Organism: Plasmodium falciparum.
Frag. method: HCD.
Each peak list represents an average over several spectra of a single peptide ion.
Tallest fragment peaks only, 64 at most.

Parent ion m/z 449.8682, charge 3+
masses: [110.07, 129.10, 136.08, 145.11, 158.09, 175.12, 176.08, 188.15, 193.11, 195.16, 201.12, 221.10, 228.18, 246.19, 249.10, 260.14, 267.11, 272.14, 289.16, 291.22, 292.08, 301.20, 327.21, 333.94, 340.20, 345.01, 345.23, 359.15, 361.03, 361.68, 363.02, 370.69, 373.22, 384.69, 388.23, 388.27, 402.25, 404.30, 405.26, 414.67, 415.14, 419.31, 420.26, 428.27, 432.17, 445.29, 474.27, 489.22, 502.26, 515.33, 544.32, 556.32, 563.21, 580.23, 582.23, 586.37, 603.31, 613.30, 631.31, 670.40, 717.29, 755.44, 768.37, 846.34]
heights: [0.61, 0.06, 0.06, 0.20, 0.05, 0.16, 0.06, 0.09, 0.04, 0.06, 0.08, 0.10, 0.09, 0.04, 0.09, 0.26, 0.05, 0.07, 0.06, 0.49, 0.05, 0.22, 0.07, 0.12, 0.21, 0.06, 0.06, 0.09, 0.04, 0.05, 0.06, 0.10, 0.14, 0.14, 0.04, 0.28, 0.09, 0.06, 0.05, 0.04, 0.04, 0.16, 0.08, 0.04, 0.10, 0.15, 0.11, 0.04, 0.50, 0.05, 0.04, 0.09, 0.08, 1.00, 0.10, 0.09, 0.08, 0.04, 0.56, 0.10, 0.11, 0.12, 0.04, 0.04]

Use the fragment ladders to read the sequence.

The precursor has m/z 449.8682 and charge 3+, which gives a neutral mass of 1346.583 Da.

Reading the y ions from the C-terminus, with water plus a proton (19.018) as the start:
y1 175.12: +156.10 = R
y2 289.16: +114.04 = N
y ion 580.23: +291.07 = residues left unassigned
y ion 717.29: +137.06 = H
y ion 846.34: +129.05 = E
Last y ion to whole peptide (MH+): 501.25 = residues left unassigned

Reading from the N-terminal end, the b series starts at a proton (1.007):
b1 260.14: +259.13 = D with the terminal +144.10
b2 373.22: +113.08 = L/I
b3 502.26: +129.04 = E
b4 631.31: +129.05 = E
b5 768.37: +137.06 = H

Putting the steps together: (itraq4)-DLEEH<gap 291.07>NR. This is not a full sequence. Mass does not tell L from I, so L stands for either.

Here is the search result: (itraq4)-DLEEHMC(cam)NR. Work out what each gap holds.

291.07: MC(cam), 291.071 by calculation
Whole peptide: calculated 1346.583 Da, measured 1346.583.

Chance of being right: 99%
Assigned peaks: 175.12 y1+, 289.16 y2+, 580.23 y4+, 717.29 y5+, 359.15 y5++, 846.34 y6+, 260.14 b1+, 373.22 b2+, 502.26 b3+, 631.31 b4+, 768.37 b5+, 384.69 b5++, 158.09 y1-NH3+, 272.14 y2-NH3+, 432.17 y3-NH3+, 563.21 y4-NH3+, 414.67 y6-H2O++, 613.30 b4-H2O+, 345.23 a2+, 474.27 a3+, 603.31 a4+, 249.10 internal EH-H2O, 267.11 internal EH, 292.08 internal MC(cam), 110.07 Imm-H, 145.11 cleaved tag